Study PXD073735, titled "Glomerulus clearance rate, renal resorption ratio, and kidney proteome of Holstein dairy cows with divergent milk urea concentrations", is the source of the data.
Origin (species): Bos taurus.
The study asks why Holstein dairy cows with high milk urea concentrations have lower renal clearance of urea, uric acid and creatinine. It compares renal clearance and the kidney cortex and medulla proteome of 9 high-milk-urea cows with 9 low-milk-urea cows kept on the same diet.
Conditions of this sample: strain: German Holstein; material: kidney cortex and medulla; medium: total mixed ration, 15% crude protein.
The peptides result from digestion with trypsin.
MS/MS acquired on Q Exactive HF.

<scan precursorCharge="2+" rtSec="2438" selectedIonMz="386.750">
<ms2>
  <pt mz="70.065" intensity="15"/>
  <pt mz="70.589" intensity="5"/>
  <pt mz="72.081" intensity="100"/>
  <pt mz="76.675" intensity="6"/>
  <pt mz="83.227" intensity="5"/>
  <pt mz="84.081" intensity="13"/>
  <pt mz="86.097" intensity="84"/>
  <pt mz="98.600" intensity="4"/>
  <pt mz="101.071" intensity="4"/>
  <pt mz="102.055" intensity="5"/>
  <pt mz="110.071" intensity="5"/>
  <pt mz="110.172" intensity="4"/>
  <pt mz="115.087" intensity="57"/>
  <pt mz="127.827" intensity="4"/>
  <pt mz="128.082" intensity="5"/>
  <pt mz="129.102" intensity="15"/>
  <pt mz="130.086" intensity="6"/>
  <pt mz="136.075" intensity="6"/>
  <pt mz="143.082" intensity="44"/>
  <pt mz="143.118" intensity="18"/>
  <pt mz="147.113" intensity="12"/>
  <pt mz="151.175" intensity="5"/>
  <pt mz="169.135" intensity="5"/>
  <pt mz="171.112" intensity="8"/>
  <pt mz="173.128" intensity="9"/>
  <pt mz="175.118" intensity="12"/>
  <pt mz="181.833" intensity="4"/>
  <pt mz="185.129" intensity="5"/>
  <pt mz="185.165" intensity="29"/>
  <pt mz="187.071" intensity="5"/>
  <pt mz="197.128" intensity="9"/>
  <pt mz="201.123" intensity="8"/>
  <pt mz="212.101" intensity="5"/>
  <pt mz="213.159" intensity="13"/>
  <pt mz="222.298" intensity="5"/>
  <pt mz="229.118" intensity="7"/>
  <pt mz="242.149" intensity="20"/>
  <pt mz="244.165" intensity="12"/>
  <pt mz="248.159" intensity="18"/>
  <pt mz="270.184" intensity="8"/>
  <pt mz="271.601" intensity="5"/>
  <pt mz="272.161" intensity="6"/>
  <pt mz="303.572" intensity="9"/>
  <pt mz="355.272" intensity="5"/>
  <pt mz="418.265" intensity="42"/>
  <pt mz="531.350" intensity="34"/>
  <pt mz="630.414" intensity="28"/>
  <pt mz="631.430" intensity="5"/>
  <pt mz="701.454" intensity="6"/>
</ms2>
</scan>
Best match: AAVIGLTK (prob. 99%)
Modified residues: none
Cleavages seen: 6 of 7
Measured neutral mass: 771.485 Da
Peak identities:
Imm-V	72.08
Imm-K-NH3	84.08
Imm-L/I	86.10
a2	115.09
y1-H2O	129.10
y1-NH3	130.09
b2	143.08
internal-AV-CO	143.12
y1	147.11
internal-AV	171.11
internal-VI-CO	185.17
y4-NH3(2+)	201.12
internal-VI	213.16
b3	242.15
y2	248.16
internal-GLT	272.16
y4	418.27
y5	531.35
y6	630.41
y7	701.45